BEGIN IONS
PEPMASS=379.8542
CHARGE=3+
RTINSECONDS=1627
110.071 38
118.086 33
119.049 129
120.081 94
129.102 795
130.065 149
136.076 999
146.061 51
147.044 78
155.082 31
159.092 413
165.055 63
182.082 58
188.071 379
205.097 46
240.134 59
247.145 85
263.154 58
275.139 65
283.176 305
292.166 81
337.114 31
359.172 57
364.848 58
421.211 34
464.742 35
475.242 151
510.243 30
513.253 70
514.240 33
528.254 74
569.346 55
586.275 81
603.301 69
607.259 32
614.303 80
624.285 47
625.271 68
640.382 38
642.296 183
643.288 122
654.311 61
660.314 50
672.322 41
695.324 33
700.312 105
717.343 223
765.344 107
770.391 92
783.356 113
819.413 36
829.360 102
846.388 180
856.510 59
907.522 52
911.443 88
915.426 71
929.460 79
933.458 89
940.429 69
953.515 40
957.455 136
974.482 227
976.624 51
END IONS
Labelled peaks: 136.08 [imm(Y)] | 159.09 [imm(W)] | 974.48 [y8] | 717.34 [y6] | 846.39 [y7] | 475.24 [y3] | 957.46 [y8-NH3] | 700.31 [y6-NH3] | 829.36 [y7-NH3] | 933.46 [b8] | 292.17 [b2] | 586.28 [y4-NH3] | 603.30 [y4] | 275.14 [b2-NH3] | 359.17 [y6++] | 205.10 [y1] | 819.41 [b7] | 421.21 [b3]
Matches:
- YKEGGQRNW (99%)
Theoretical neutral mass: 1136.5363 Da | Precursor mass error: +3.9 ppm | Backbone bonds with an ion: 7 of 8 | Measured neutral mass: 1136.541 Da | Order not shown by the fragments: none

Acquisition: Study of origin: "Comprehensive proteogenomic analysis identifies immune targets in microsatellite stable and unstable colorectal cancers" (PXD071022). The sample originates from Homo sapiens. Conditions of this sample: material: primary tumor tissue (colon); clinical group: colorectal adenocarcinoma; extract: HLA class I peptides (W6/32 immunoprecipitation). Keep in mind that nobody digested this sample with a protease before measuring it. The mass spectrometer used for acquisition was Orbitrap Ascend.